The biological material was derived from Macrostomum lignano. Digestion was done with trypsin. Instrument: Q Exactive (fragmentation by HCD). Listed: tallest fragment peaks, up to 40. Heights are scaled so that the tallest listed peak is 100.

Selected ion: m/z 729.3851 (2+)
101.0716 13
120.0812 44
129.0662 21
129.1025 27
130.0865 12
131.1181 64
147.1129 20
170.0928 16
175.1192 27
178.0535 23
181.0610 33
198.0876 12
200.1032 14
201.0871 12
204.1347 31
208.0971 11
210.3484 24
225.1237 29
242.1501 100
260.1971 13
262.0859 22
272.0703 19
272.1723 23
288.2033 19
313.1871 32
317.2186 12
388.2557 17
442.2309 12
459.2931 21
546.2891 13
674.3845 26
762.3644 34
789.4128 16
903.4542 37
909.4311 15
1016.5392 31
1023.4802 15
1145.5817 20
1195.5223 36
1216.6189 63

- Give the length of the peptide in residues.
  Residue count: 13.

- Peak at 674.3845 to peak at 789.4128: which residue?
  The gap equals 115.0283 and corresponds to aspartate (D), which has a residue mass of 115.0269.

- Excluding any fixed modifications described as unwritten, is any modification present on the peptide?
  No modification to report.

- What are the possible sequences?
  * LQAELNDSQAQLK: 99%

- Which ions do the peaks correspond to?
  [(101.0716, "immonium Q"), (129.1025, "y(1)-H2O"), (130.0865, "y(1)-NH3"), (147.1129, "y(1)"), (200.1032, "internal-QA"), (201.0871, "internal-AE"), (225.1237, "b(2)-NH3"), (242.1501, "b(2)"), (260.1971, "y(2)"), (313.1871, "b(3)"), (388.2557, "y(3)"), (442.2309, "b(4)"), (459.2931, "y(4)"), (674.3845, "y(6)"), (789.4128, "y(7)"), (903.4542, "y(8)"), (1016.5392, "y(9)"), (1145.5817, "y(10)"), (1216.6189, "y(11)")]

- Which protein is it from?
  LTD domain-containing protein (BOX15_Mlig000490g2, A0A267EIU1), residues 265 to 277; number of other genes with the same peptide: 4.

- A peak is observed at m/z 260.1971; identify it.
  That's y(2) at m/z 260.1971, in other words the last 2 residues (LK), charge 1+.